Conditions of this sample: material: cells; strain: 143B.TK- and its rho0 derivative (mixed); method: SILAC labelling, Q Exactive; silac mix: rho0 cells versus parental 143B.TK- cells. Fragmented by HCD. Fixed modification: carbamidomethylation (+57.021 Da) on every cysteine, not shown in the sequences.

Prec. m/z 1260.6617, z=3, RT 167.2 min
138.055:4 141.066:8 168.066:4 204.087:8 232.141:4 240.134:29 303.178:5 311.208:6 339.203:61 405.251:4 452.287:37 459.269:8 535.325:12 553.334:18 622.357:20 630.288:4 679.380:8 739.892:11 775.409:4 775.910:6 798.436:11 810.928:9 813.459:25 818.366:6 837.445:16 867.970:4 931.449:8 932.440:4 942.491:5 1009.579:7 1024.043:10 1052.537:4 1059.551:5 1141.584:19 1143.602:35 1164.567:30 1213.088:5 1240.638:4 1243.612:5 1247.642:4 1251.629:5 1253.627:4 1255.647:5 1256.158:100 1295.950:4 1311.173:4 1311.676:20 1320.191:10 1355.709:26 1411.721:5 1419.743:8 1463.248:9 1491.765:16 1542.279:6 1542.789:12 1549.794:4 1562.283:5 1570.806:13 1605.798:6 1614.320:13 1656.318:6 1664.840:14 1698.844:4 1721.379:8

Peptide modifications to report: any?
Yes, the peptide has carbamylation on the N-terminus.

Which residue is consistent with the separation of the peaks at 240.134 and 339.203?
Observed 99.069, residue mass 99.068, matched to valine (V).

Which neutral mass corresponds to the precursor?
Applying (m/z − 1.00728) × 3 yields 3778.963 Da.

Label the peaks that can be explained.
141.07 b1
232.14 y2
240.13 b2
303.18 y3
311.21 a3
339.20 b3
452.29 b4
459.27 y5
535.33 b5-H2O
553.33 b5
622.36 b6-H2O
679.38 b7-H2O
739.89 y16^2+
775.41 y17^2+
775.91 y17^2+ isotope
798.44 b8
810.93 y18^2+
813.46 y9
837.45 b9-H2O
942.49 b10
1009.58 y11
1024.04 y22^2+
1052.54 b11-H2O
1059.55 y23^2+
1141.58 b12
1143.60 y25^2+
1247.64 y27-NH3^2+
1251.63 b13-H2O
1256.16 y27^2+
1311.17 y28-H2O^2+
1311.68 y28-NH3^2+
1320.19 y28^2+
1355.71 y29^2+
1419.74 y30^2+
1463.25 y31^2+
1491.77 y32^2+
1542.28 y33^2+
1542.79 y33^2+ isotope
1549.79 y17
1562.28 y34-NH3^2+
1570.81 y34^2+
1605.80 y35-NH3^2+
1614.32 y35^2+
1656.32 y36-NH3^2+
1664.84 y36^2+
1721.38 y37^2+

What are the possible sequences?
#1 (carb)-PVVLTSGTGSQAQPQPAANQALAAGTHSSPVPGSIGVAGR 90%

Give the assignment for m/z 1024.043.
The annotation at m/z 1024.043 is y22^2+, which stands for the last 22 residues (NQALAAGTHSSPVPGSIGVAGR), charge 2+.

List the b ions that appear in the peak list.
b1, b2, b3, b4, b5, b8, b10 and b12.

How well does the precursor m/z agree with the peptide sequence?
The deviation from the calculated m/z of 1260.6523 is +7.5 ppm.